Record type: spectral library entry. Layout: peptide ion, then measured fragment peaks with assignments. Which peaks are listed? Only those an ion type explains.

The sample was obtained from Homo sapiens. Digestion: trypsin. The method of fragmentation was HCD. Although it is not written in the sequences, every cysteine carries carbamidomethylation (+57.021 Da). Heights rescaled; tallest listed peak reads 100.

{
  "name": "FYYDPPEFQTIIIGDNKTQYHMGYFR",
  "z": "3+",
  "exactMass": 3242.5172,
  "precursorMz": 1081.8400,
  "mzs": [283.144,1328.151,311.139,136.076,120.081,1279.632,1616.727,1202.540,589.228,1319.649,810.368,442.159,722.844,542.271,973.432,1385.667,1444.681,1729.800,673.312,865.911,808.862,921.951,1029.012,865.409,599.282,1101.499,1319.135,1842.897,324.155,474.200,1093.044,700.332,1467.199,175.119,471.224,978.486,227.102,279.097,1231.098],
  "intensities": [100,84,48,46,26,16,12,11,11,11,10,9,9,9,8,8,7,7,7,7,7,6,6,6,6,5,5,5,4,4,4,4,3,3,3,3,3,3,3],
  "ion": ["a2","y22^2+","b2","Y immonium","F immonium","y21^2+","y13","y9","b4","y22-17^2+","y6","int YYD","y11^2+","y4","y7","y23^2+","y11","y14","y5","y14^2+ M+1","y13^2+","y15^2+","y17^2+","y14^2+","int PPEFQ","y8","y22-18^2+","y15","int PPE","b3","y18^2+","int PPEFQT","y24^2+","y1","int PPEF","y16^2+","int PE","int YD","y20^2+"]
}
Match probability: 90%

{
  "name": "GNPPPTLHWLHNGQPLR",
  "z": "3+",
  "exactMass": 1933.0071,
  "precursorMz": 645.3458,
  "mzs": [684.382,821.441,833.457,934.524,1120.606,570.338,785.430,784.929,175.120,172.072,385.257,110.072,556.307,555.973,155.046,411.224,159.092,546.306,629.339,643.359,195.114,252.100,1257.669,324.147,776.423,588.658,368.230,409.246,449.252,635.337,732.388,251.151,881.984,199.109,167.118,183.150,748.417,667.355,588.325,804.416,561.309,211.145,560.804],
  "intensities": [100,88,66,59,55,51,51,48,41,40,39,35,34,29,28,27,26,23,21,20,19,19,18,17,16,16,16,15,14,14,14,14,14,14,14,13,12,12,11,11,9,9,9],
  "ion": ["y6","y7","y14^2+","y8","y9","y5","y13^2+ M+1","y13^2+","y1","b2","y3","H immonium","y14^3+ M+1","y14^3+","b2-17","y7^2+","W immonium","int PPTLH","y10^2+","int PPPTLH","int PP","b3-17","y10","int HW","y13-17^2+","y15^3+ M+1","y3-17","int PPTL","int PTLH","int PTLHW","int PPTLHW","int LH","y15^2+","int PT","int PP-28","int PL-28","int PTLHWL","y6-17","y15^3+","y7-17","y9^2+ M+1","int PL","y9^2+"]
}
Match probability: 99%

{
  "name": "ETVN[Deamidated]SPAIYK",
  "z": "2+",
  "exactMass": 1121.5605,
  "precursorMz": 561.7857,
  "mzs": [793.409,591.351,892.478,678.380,310.176,213.087,185.092,203.102,231.097,423.259,312.155,173.128,282.181,175.071,185.128,169.098,302.134,129.102,203.067,147.113,445.243,446.742,369.216,371.155,130.086,136.076,201.123,183.112],
  "intensities": [100,59,25,23,23,22,13,11,8,8,8,8,8,7,6,4,3,3,3,3,2,2,2,2,2,2,2,1],
  "ion": ["y7","y5","y8","y6","y2","b2-18","int SP","a2","b2","y3","b3-18","int TV-28","int PAI","int N[Deamidated]S-28","int AI","int PA","int VN[Deamidated]S","y1-18","int N[Deamidated]S","y1","int PAIY","y8^2+","int SPAI","int N[Deamidated]SPA","y1-17","Y immonium","int TV","int TV-18"]
}
Match probability: 99%

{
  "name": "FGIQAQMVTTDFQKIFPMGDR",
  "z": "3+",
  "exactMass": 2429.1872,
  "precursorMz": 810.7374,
  "mzs": [993.487,575.261,722.329,992.987,893.939,835.414,893.439,778.382,957.967,949.457,120.081,828.417,1057.516,827.916,299.172,963.508,1048.507,948.957,957.467,1057.016,205.097,200.103,318.181,175.119,1555.752,1238.635,242.150,446.241,1091.559,1454.706,1353.664,517.274,171.113,143.118,331.144,328.161,727.856,619.820],
  "intensities": [100,92,84,62,61,52,45,43,42,41,39,39,37,35,31,31,29,27,27,26,25,24,24,24,23,19,18,16,16,14,13,13,13,13,12,10,9,9],
  "ion": ["y17^2+ M+1","y5","y6","y17^2+","y15^2+ M+1","y7","y15^2+","y13^2+","y16^2+ M+1","y16-17^2+ M+1","F immonium","y14^2+ M+1","y18^2+ M+1","y14^2+","int GIQ","y8","y18-17^2+","y16-17^2+","y16^2+","y18^2+","b2","int QA","b3","y1","y13","y10","int IQ","b4","y9","y12","y11","b5","int GI","int GI-28","int AQM","int QAQ","y12^2+","y10^2+"]
}
Match probability: 99%

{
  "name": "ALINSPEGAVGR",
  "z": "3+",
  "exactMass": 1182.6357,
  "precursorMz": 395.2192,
  "mzs": [459.267,157.134,331.209,588.311,685.362,570.301,232.141,185.129,175.119,402.245,772.392,215.114,343.186,227.103,199.107,158.092,228.135,315.167,202.082,412.254,298.213,185.092,481.275,499.290,167.082,334.178,200.139,314.181,667.350,174.088,284.124,471.292],
  "intensities": [100,43,40,28,27,27,26,20,17,13,13,12,12,11,10,9,9,8,8,4,4,4,4,3,3,3,3,3,3,3,2,2],
  "ion": ["y5","a2","y3","y6","y7","y6-18","y2","b2","y1","y4","y8","y2-17","y7^2+","int PE","int PE-28","y1-17","int IN","int INS","int NS","b4","b3","int SP","b5-18","b5","int SP-18","y7-18^2+","int IN-28","y3-17","y7-18","int NS-28","int PEG","a5"]
}
Match probability: 99%

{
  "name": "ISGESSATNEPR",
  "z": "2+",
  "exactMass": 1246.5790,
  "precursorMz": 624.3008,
  "mzs": [861.413,272.174,1047.479,1134.514,774.380,687.347,616.311,201.125,173.130,274.106,240.137,359.196,187.073,990.458,387.190,175.121,843.409,258.147,558.756,431.209,567.763,422.209],
  "intensities": [100,84,82,76,52,44,42,31,30,25,18,12,12,12,11,6,6,6,4,4,3,3],
  "ion": ["y8","y2","y10","y11","y7","y6","y5","b2","a2","int SGE","b3-18","a4","int GE","y9","b4","y1","y8-18","b3","y11-18^2+","y8^2+","y11^2+","y8-18^2+"]
}
Match probability: 99%